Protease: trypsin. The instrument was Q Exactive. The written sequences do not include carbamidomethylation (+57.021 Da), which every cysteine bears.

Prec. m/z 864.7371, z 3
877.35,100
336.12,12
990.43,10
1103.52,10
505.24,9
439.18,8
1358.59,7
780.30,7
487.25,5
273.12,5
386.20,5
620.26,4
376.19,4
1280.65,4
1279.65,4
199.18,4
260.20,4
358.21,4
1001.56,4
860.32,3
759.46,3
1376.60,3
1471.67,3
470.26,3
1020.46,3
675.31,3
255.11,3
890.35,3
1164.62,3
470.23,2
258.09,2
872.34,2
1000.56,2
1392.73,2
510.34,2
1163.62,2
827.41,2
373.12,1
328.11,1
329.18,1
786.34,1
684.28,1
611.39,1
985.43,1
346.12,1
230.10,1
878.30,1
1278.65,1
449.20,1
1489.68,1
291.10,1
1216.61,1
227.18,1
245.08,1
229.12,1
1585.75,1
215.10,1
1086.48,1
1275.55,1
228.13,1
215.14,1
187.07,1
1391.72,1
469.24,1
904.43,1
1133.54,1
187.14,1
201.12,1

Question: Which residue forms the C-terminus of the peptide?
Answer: Arginine (R).

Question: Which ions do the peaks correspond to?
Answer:
| m/z | ion |
|---|---|
| 187.07 | int. GE |
| 187.14 | int. LT-CO |
| 199.18 | int. IL-CO |
| 215.14 | int. LT |
| 227.18 | int. IL |
| 228.13 | int. NL |
| 230.10 | int. PC-CO |
| 245.08 | int. ED |
| 255.11 | b3-H2O |
| 258.09 | int. PC |
| 273.12 | b3 |
| 328.11 | int. DET-H2O |
| 329.18 | int. TNL |
| 346.12 | int. DET |
| 358.21 | a4 |
| 373.12 | int. PCD |
| 376.19 | y3 |
| 386.20 | b4 |
| 439.18 | y7++ |
| 469.24 | b5-H2O |
| 470.23 | b5-NH3 |
| 487.25 | b5 |
| 505.24 | y4 |
| 620.26 | y5 |
| 675.31 | b7 |
| 780.30 | y6 |
| 827.41 | b9-H2O |
| 860.32 | y7-NH3 |
| 877.35 | y7 |
| 990.43 | y8 |
| 1086.48 | y9-NH3 |
| 1103.52 | y9 |
| 1216.61 | y10 |
| 1275.55 | b13 |
| 1358.59 | b14-H2O |
| 1376.60 | b14 |
| 1471.67 | b15-H2O |
| 1489.68 | b15 |
| 1585.75 | b16-NH3 |

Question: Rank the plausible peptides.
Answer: GTNLTGMGLGEDETILIPCDENSR, very strong, 99%

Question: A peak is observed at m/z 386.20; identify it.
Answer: Peak at m/z 386.20, assigned b4: the first 4 residues (GTNL), charge 1+.

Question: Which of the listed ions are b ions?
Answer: b3, b4, b5, b7, b13, b14 and b15.